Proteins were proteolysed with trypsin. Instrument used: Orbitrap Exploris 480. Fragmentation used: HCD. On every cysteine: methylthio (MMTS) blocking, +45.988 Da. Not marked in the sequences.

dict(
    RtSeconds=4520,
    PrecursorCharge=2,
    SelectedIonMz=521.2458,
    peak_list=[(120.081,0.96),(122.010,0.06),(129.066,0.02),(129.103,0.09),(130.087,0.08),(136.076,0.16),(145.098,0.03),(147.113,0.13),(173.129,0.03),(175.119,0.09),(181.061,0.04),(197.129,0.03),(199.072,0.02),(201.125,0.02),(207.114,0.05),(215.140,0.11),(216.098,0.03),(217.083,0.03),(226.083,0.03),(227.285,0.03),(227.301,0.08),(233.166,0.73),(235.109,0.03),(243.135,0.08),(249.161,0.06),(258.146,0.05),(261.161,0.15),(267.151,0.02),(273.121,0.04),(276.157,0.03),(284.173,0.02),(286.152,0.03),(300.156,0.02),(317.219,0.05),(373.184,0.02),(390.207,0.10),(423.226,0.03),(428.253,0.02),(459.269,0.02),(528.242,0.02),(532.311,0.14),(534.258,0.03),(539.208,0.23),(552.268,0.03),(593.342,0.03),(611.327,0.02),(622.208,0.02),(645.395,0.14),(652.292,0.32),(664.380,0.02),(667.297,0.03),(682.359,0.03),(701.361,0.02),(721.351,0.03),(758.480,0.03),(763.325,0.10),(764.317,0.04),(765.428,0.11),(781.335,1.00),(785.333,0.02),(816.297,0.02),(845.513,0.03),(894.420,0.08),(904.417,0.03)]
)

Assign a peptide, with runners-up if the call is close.
FIELCSQR, 99%

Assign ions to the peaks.
y1: 175.12
y4: 539.21
y6: 781.34
y7: 894.42
b2: 261.16
b3: 390.21
y2-NH3: 286.15
y3-NH3: 373.18
y6-H2O: 763.33
a2: 233.17
int(IE-CO): 215.14
int(SQ): 216.10
int(IE): 243.14
imm. F: 120.08

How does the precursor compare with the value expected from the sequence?
The theoretical value, m/z 521.2464, yields a relative error of -1.2 ppm.

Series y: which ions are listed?
y1, y4, y6 and y7.